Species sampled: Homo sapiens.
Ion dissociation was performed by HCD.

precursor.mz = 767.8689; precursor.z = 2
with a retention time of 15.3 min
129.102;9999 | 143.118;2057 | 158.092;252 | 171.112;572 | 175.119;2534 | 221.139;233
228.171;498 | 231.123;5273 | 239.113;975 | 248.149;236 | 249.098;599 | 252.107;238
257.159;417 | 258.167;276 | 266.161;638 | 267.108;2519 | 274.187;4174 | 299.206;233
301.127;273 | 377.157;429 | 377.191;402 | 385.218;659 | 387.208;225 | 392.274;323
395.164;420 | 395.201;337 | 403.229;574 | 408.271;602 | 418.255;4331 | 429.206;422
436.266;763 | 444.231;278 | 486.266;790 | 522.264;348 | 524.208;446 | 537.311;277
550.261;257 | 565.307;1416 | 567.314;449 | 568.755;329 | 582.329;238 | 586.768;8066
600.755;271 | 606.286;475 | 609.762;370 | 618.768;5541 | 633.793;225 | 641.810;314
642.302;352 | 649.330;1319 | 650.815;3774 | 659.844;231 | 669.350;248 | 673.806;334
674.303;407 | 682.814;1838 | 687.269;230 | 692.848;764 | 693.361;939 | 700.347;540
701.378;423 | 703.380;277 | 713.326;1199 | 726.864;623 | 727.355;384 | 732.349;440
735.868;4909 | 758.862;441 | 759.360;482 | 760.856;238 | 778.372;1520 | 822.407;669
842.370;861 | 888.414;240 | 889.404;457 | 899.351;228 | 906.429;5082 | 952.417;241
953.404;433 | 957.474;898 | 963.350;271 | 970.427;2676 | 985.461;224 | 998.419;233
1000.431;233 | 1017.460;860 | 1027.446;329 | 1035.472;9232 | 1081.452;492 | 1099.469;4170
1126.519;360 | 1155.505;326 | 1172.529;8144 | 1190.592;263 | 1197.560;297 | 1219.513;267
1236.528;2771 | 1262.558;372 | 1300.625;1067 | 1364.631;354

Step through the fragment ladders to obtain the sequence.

Neutral precursor mass: 1533.723 Da, from m/z 767.8689 at charge 2+.

y ions read from the C-terminal end; the starting point is water plus a proton (19.018):
y1 175.119: +156.101 = R
y2 274.187: +99.068 = V
y3 403.229: +129.042 = E
y4 550.261: +147.032 = M(+15.99)
y5 713.326: +163.065 = Y
y6 842.370: +129.044 = E
y7 970.427: +128.057 = Q
y8 1099.469: +129.042 = E
y9 1236.528: +137.059 = H
y10 1364.631: +128.103 = K
What is left from the last y ion to MH+: 170.10 = maybe A + V, or G + L/I; order not shown

b series from the N-terminal end, starting value H+ (1.007):
b2 171.112: +170.105 = maybe A + V, or G + L/I; order not shown
b3 299.206: +128.094 = K
b4 436.266: +137.060 = H
b5 565.307: +129.041 = E
b6 693.361: +128.054 = Q
b7 822.407: +129.046 = E

Combined: <gap 170.105>KHEQEYM[Oxidation]EVR. These steps give only the mass of each gap.

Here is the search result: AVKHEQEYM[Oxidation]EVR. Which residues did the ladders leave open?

AV accounts for the 170.105 gap (calc. 170.106).
Total: 1533.725 Da calculated, 1533.723 Da from the precursor.

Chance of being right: 99%
Matched peaks: 1035.472 is y8-64; 1172.529 is y9-64; 586.768 is y9-64^2; 618.768 is y9^2; 906.429 is y7-64; 735.868 is prec-64^2; 418.255 is b4-18; 274.187 is y2; 1099.469 is y8; 650.815 is y10-64^2; 1236.528 is y9; 970.427 is y7; 175.119 is y1; 143.118 is a2; 682.814 is y10^2; 778.372 is y6-64; 565.307 is b5; 649.330 is y5-64; 713.326 is y5; 1300.625 is y10-64; 693.361 is b6; 842.370 is y6; 486.266 is y4-64; 436.266 is b4; 822.407 is b7; 385.218 is y3-18; 408.271 is a4; 403.229 is y3; 171.112 is b2; 700.347 is y11-64^2; 1081.452 is y8-18; 759.360 is prec-17^2; 524.208 is int(HEQE); 758.862 is prec-18^2; 732.349 is y11^2; 953.404 is y7-17; 377.157 is int(HEQ-18); 395.164 is int(HEQ); 257.159 is y2-17; 674.303 is y10-17^2; 377.191 is int(KHE-18); 609.762 is y9-18^2; 1364.631 is y10; 395.201 is int(KHE); 673.806 is y10-18^2; 537.311 is a5; 550.261 is y4; 158.092 is y1-17; 952.417 is y7-18; 299.206 is b3